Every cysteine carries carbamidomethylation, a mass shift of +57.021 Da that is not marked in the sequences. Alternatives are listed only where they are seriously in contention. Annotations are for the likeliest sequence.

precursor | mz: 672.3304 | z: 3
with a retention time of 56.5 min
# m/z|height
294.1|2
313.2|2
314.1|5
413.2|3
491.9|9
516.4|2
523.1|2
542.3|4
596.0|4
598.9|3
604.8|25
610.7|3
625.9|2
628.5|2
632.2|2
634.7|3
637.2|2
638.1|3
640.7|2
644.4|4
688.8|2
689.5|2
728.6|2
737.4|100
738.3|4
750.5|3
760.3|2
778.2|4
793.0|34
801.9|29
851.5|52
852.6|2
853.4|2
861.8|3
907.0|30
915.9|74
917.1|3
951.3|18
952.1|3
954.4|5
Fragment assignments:
y2 294.1
y7 853.4
y8 954.4
y10(2+) 596.0
y12(2+) 688.8
y13(2+) 737.4
y13(3+) 491.9
y14(2+) 801.9
y15(2+) 851.5
y16(2+) 915.9
y17(2+) 951.3
b3 314.1
b4 413.2
b5 542.3
y14-H2O(2+) 793.0
y16-H2O(2+) 907.0
Possible peptides:
1) LAQ(deam)VEPGEHVTGMELEFK: 98%
PTMs: deamidation on Q3 | Calculated monoisotopic mass: 2013.9717 Da | Share of listed intensity explained: 82% | Cleavages seen: 10 of 17 | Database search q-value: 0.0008

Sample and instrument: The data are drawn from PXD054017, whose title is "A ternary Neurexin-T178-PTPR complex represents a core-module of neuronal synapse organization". Species in the dataset: Mus musculus and Rattus norvegicus. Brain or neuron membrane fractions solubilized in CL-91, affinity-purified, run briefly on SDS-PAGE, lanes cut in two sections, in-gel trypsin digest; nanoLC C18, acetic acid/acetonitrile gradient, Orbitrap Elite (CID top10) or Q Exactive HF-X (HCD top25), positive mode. Experimental condition: material: brain membrane fraction; treatment: affinity purification with anti-PTPRS; method: Orbitrap Elite, CID top10. Enzyme used for proteolysis: trypsin. Precursor fragmentation: CID. Fragments were measured at unit resolution, so match them within 0.5 m/z.